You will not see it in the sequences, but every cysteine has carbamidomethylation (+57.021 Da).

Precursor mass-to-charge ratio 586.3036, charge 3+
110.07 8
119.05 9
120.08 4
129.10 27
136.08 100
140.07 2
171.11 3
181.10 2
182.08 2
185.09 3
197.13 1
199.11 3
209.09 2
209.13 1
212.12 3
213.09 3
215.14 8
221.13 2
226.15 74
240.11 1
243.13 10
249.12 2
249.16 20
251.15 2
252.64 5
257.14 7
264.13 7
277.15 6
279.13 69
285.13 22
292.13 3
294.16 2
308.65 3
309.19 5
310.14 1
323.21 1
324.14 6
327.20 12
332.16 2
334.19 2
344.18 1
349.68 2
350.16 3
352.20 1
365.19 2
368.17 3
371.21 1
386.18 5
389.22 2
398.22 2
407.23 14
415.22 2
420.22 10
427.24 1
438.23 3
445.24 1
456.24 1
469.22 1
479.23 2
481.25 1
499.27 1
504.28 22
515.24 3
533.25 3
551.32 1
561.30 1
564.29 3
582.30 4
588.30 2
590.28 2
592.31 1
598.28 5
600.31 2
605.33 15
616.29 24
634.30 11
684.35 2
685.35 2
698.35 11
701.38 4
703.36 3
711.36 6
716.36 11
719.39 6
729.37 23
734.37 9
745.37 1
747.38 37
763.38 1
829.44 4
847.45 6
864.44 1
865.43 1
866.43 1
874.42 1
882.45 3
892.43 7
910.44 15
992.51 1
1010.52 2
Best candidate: HFTFTLYLETPKPY (99%)
PTMs: none; Chemical formula: C87H121N17O22; Precursor mass error: +1.0 ppm; From protein: Pregnancy-specific beta-1-glycoprotein 9 (PSG9, Q00887); Measured neutral mass: 1755.889 Da; Order not shown by the fragments: H1-F2
Annotation: immonium Y at 136.08, PK internal at 226.15, y2 at 279.13, b6 at 747.38, b5-H2O at 616.29, b6-H2O at 729.37, b2 at 285.13, y4 at 504.28, LY-CO internal at 249.16, y5 at 605.33, b7 at 910.44, y3 at 407.23, TPK internal at 327.20, b5 at 634.30, y6-H2O at 716.36, LE internal at 243.13, y6 at 734.37, immonium H at 110.07, TL internal at 215.14, b7-H2O at 892.43, a2 at 257.14, LY internal at 277.15, y7 at 847.45, a6 at 719.39, TPK-H2O internal at 309.19, y4 2+ at 252.64, b3 at 386.18, immonium F at 120.08, y7-H2O at 829.44, a7 at 882.45, b5-H2O 2+ at 308.65, b4 at 533.25, TP internal at 199.11, b3-H2O at 368.17, TP-CO internal at 171.11, b4-H2O at 515.24, b6-H2O 2+ at 365.19, TP-H2O internal at 181.10, y3-H2O at 389.22, y8 at 1010.52, FT internal at 249.12, y1 at 182.08, y5-H2O 2+ at 294.16, FT-CO internal at 221.13, y7-H2O 2+ at 415.22, y5-NH3 at 588.30, LET internal at 344.18, y8-H2O at 992.51, PKP internal at 323.21, TL-H2O internal at 197.13

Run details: Species sampled: Homo sapiens. The experiment used HCD for fragmentation.